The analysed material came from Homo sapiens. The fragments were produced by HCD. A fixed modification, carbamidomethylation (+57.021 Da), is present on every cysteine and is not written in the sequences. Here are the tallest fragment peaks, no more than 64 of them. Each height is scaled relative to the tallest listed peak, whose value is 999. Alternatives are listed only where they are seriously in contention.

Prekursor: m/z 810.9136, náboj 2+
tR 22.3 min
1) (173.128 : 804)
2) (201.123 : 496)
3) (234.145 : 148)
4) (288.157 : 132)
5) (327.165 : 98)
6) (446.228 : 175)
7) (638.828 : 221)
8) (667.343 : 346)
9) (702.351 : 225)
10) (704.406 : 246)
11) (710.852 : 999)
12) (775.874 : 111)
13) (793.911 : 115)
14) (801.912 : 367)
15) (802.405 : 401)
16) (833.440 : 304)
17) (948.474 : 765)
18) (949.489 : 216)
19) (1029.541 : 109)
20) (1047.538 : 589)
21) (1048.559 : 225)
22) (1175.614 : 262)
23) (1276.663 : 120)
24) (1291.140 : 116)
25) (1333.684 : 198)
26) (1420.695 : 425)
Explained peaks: 234.145 y2 +SK, 704.406 y7, 833.440 y8 +E, 948.474 y9 +D, 1047.538 y10 +V, 1175.614 y11 +Q, 1276.663 y12 +T, 638.828 y12++, 1333.684 y13 +G, 667.343 y13++, 1420.695 y14 +S, 710.852 y14++, 201.123 b2 +SL, 288.157 b3 +S, 446.228 b5 +GT, 1029.541 y10-H2O, 702.351 y14-NH3++, 327.165 b4-H2O, 173.128 a2, 801.912 precursor-H2O++, 802.405 precursor-NH3++
Match: SLSGTQVDEGVRSASK - 99%
Calculated monoisotopic mass: 1619.8115 Da | Cleavages seen: 9 of 15 | Taxon: Homo sapiens | Measured neutral mass: 1619.813 Da